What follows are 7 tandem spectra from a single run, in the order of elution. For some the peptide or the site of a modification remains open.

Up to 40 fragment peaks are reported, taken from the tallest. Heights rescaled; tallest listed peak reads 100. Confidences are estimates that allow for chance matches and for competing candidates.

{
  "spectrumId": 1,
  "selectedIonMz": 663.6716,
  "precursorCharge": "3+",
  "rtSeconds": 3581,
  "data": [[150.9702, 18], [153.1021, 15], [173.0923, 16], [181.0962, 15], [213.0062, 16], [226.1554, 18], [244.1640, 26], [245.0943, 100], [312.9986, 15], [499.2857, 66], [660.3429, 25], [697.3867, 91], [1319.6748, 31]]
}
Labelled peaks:
y2 244.1640
y5 499.2857
y7 697.3867
y13 1319.6748
y13 2+ 660.3429
y2-H2O 226.1554
a2 173.0923
internal PM[+15.9949] 245.0943
Sequences that fit:
- AEPM[+15.9949]PKPPPETTPTPGTPK, 60%

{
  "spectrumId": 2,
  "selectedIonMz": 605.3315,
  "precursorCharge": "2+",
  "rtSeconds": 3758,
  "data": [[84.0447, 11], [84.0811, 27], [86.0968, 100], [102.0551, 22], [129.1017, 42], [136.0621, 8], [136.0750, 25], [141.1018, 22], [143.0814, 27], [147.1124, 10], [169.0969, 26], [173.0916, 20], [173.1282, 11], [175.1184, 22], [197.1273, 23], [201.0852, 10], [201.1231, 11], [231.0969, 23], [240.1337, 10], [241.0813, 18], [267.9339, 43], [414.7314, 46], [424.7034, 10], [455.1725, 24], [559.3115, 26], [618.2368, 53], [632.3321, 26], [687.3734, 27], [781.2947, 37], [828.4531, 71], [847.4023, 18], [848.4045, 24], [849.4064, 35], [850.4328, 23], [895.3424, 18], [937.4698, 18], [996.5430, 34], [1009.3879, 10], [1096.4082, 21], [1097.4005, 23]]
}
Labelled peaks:
y1 175.1184
y6 632.3321
y8 828.4531
y8 2+ 414.7314
y10 996.5430
b2 143.0814
internal AAP 240.1337
immonium E-H2O 84.0447
immonium E 102.0551
Sequences that fit:
- AAAPAPVAEAVSR, 90%
Modifications: none | Monoisotopic mass: 1208.6513 Da | Order taken from the database: P4-A5, P6-V7, A8-S12

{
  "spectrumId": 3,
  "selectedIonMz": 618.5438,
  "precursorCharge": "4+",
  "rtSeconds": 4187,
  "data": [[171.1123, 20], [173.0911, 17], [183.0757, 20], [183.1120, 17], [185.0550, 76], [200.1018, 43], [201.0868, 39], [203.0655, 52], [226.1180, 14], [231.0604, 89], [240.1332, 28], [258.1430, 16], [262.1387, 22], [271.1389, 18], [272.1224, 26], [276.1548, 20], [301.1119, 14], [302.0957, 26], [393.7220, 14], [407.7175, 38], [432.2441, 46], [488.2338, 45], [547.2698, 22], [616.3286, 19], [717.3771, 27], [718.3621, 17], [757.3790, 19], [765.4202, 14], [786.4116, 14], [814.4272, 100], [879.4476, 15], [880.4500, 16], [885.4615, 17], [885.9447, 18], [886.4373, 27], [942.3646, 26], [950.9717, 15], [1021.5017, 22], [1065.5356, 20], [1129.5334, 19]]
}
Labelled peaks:
y2 276.1548
y4 432.2441
y5 547.2698
y7 717.3771
y8 814.4272
y8 2+ 407.7175
y9 885.4615
y11 1129.5334
y17 2+ 885.9447
y20 2+ 1021.5017
b2 231.0604
b3 302.0957
y2-H2O 258.1430
a2 203.0655
internal VA 171.1123
internal AE-CO 173.0911
internal AE-H2O 183.0757
internal AQ 200.1018
internal AE 201.0868
internal AQA 271.1389
internal AAE 272.1224
Sequences that fit:
- DDAQAAEAEANKKDEAPVADGVEK, 90%
Modifications: none | Monoisotopic mass: 2470.1460 Da | Order taken from the database: A5-E7, A8-K13, D14-E15, V18-A19, G21-V22, E23-K24

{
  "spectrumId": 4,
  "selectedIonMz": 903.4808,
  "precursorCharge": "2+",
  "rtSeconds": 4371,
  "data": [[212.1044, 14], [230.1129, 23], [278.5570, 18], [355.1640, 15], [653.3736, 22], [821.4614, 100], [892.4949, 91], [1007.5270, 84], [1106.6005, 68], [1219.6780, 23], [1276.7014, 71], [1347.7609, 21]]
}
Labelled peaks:
y7 653.3736
y9 821.4614
y10 892.4949
y11 1007.5270
y12 1106.6005
y13 1219.6780
y14 1276.7014
b2 230.1129
b2-H2O 212.1044
b4-NH3 355.1640
Sequences that fit:
- QTAASAGLVDAPAPAPAAAR, 90%
Modifications: none | Monoisotopic mass: 1804.9432 Da | Order taken from the database: Q1-T2, A3-A6, P12-A13, P14-R20

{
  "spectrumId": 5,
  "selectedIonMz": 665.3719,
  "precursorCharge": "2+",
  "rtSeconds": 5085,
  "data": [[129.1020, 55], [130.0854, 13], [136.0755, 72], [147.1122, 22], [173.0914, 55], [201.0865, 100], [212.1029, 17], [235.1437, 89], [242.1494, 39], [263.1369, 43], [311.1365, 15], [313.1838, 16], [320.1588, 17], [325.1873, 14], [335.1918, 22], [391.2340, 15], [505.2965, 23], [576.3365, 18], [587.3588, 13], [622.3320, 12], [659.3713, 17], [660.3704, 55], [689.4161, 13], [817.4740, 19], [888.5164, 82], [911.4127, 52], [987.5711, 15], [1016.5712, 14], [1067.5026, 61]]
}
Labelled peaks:
y1 147.1122
y3 335.1918
y5 505.2965
y6 576.3365
y7 689.4161
y8 817.4740
y9 888.5164
y10 1016.5712
b2 201.0865
y1-H2O 129.1020
y1-NH3 130.0854
a2 173.0914
internal AAV 242.1494
internal LQA 313.1838
Sequences that fit:
- AELQAQLAAVSTK, 99%
Modifications: none | Monoisotopic mass: 1328.7300 Da | Order taken from the database: A1-E2, A9-V10, S11-T12

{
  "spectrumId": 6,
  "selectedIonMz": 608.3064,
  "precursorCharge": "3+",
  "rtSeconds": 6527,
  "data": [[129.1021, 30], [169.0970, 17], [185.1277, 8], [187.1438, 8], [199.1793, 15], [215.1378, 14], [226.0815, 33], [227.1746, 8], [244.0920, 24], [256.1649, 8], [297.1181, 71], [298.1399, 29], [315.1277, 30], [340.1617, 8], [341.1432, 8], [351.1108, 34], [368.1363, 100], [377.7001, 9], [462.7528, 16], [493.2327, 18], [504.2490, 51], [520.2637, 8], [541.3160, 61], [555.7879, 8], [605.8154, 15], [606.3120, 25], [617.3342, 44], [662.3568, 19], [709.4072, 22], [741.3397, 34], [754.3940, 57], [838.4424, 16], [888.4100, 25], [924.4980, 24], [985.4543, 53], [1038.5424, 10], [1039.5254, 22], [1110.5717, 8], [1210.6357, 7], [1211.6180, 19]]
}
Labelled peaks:
y6 741.3397
y7 888.4100
y8 985.4543
y8 2+ 493.2327
b5 541.3160
b7 709.4072
b8 838.4424
y1-H2O 129.1021
internal PAE 298.1399
Sequences that fit:
- KLAPMPAEPFDNTTYK, 90%
Modifications: none | Monoisotopic mass: 1821.8971 Da | Order taken from the database: K1-M5, P6-A7, D11-K16
Probably co-isolated: ENAALLTANGLHLSQNR [z=3] - b2 244.0920, b3 315.1277, y4 504.2490, y5 617.3342, y6 754.3940, y8 924.4980, y9 1038.5424

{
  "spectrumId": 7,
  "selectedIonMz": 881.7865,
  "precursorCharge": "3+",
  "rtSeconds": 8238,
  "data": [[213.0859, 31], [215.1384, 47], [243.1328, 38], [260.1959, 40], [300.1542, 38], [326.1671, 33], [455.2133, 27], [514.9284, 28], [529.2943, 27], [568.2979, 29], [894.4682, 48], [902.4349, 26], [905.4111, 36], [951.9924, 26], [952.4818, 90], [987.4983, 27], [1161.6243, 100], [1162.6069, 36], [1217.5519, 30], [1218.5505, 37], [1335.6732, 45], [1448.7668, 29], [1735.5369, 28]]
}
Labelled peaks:
y2 260.1959
y5 529.2943
y8 894.4682
y11 1161.6243
y13 1335.6732
y14 1448.7668
y18 2+ 951.9924
y19 2+ 987.4983
b2 243.1328
b3 300.1542
a2 215.1384
internal PD 213.0859
internal PDL 326.1671
internal PDLE 455.2133
internal PDLEL 568.2979
Sequences that fit:
- LEGELQAPDLELSSPGIHVEGPDIK, 90%
Modifications: none | Monoisotopic mass: 2642.3439 Da | Order taken from the database: L1-E2, E4-Q6, P8-E11, P15-I17, H18-E20, G21-D23, I24-K25

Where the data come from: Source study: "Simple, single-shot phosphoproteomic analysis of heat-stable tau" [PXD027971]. The study covers Macaca mulatta and Rattus norvegicus. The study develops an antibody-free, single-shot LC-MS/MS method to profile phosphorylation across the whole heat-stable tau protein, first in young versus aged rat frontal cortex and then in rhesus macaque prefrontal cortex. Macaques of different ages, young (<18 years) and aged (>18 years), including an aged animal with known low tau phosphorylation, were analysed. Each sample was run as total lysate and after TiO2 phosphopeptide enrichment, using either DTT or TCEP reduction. Sample conditions: material: dorsolateral prefrontal cortex; time: 7 years of age; age group: young; extract: heat-stable fraction, total lysate (unenriched). Digestion: trypsin. Spectra from Q Exactive.